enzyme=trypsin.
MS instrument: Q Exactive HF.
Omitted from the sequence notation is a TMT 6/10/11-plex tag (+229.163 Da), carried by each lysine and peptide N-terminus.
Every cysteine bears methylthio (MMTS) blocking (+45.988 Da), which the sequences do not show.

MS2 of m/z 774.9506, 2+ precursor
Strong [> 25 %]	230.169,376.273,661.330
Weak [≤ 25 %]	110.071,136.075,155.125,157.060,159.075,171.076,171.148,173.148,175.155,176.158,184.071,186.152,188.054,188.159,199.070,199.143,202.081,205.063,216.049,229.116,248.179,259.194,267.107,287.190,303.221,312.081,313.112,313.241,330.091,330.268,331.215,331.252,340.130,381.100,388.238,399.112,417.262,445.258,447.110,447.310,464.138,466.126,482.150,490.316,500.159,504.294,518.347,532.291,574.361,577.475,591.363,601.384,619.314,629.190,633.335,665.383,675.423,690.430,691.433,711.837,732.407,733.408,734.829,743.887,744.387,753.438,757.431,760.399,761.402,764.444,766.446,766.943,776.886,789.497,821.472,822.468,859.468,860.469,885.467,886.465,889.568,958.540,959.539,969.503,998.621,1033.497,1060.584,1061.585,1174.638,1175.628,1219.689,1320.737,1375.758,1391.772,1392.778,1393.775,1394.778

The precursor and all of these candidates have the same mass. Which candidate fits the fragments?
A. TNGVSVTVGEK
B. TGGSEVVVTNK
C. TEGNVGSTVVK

Candidate B: TGGSEVVVTNK. Tally of matched b and y ions: 3 for A, 13 for B and 2 for C.

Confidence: high, 99%
Annotation:
- cleaved tag, 230.169
- y1, 376.273
- b5, 661.330
- a5, 633.335
- y3, 591.363
- b6, 760.399
- b1, 331.215
- b7, 859.468
- a1, 303.221
- b4, 532.291
- y2, 490.316
- y4, 690.430
- y5, 789.497
- b2, 388.238
- a4, 504.294
- b3, 445.258
- internal-GGS-H2O, 184.071
- b8, 958.540
- a6, 732.407
- internal-GGS, 202.081
- a3, 417.262